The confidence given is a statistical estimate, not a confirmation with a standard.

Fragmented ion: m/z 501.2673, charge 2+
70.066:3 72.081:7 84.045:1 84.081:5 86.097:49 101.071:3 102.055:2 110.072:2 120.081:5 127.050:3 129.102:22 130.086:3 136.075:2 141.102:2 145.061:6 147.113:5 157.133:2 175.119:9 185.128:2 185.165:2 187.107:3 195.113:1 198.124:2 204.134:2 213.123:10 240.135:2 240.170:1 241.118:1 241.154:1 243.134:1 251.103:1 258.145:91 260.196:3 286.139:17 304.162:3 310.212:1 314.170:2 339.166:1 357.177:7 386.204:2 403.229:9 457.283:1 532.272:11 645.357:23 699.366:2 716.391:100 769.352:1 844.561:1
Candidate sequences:
  D[+57.0215]IALEVER: 0.55
  [+57.0215]-DIALEVER: 0.15
Peak labels for the leading candidate: 716.391: y6; 258.145: a2; 86.097: L/I immonium; 645.357: y5; 286.139: b2; 532.272: y4; 403.229: y3; 175.119: y1; 72.081: V immonium; 357.177: b3; 145.061: a1; 304.162: y2; 314.170: int ALE; 185.128: int IA; 157.133: int IA-CO; 699.366: y6-NH3; 386.204: y3-NH3; 102.055: E immonium; 84.045: E-H2O immonium; 339.166: b3-H2O; 243.134: int LE

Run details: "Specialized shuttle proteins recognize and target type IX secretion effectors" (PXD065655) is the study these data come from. The sample originates from Flavobacterium johnsoniae. Cells cross-linked with DSSO, lysed in DDM, anti-GFP agarose pull-down, short SDS-PAGE stacking, in-gel trypsin digest; nanoLC C18 50 cm, Q Exactive Plus, data-dependent top-10 HCD, label-free quantification. Sample conditions: strain: CJ1827 (streptomycin-resistant derivative of ATCC 17061); material: cell lysate; medium: Casitone Yeast Extract (CYE); extract: anti-GFP co-immunoprecipitation after DSSO cross-linking. Digested with trypsin. Tandem mass spectra were obtained on Q Exactive Plus. Charge deconvolution was applied to those fragments whose charge was readable.